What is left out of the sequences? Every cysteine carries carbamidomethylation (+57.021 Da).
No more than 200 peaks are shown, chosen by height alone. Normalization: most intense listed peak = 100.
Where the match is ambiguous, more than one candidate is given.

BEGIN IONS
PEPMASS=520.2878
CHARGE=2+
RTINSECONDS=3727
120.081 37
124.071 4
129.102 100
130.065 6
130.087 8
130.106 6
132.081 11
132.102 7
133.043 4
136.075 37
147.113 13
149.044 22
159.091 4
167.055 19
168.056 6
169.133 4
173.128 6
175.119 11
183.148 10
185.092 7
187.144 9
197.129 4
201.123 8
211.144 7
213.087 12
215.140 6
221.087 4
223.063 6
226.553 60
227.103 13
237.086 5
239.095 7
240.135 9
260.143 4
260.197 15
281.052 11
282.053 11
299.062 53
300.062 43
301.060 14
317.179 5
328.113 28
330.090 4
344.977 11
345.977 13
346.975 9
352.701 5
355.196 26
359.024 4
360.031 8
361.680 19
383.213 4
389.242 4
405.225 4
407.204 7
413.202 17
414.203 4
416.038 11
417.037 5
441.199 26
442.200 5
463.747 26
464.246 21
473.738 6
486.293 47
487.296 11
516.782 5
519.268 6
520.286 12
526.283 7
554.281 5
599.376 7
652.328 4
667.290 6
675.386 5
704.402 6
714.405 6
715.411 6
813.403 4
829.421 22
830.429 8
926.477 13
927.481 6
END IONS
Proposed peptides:
#1 LPDDIPEKL [high, 99%]
Mods: none; Chemical formula: C47H78N10O16; Theoretical neutral mass: 1038.5597 Da; Share of listed intensity explained: 33%; Bond coverage: 8 of 8; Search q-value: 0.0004; Precursor neutral mass: 1038.561 Da; Residues whose order the peaks leave open: none
Ions assigned: 132.102 = y1 | 260.197 = y2 | 389.242 = y3 | 486.293 = y4 | 599.376 = y5 | 714.405 = y6 | 829.421 = y7 | 926.477 = y8 | 463.747 = y8 2+ | 211.144 = b2 | 441.199 = b4 | 554.281 = b5 | 183.148 = a2 | 413.202 = a4 | 526.283 = a5 | 520.286 = precursor 2+ | 328.113 = PDD internal | 355.196 = PEK internal | 667.290 = PDDIPE internal | 414.203 = a4 isotope | 442.200 = b4 isotope | 464.246 = y8 2+ isotope | 487.296 = y4 isotope | 715.411 = y6 isotope | 830.429 = y7 isotope | 927.481 = y8 isotope

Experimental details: Sample: Fervidobacterium changbaicum. Recorded for this sample: strain: CBS-1; genome: CP026721. The proteins had been digested by trypsin. For these measurements the instrument was Orbitrap Exploris 480.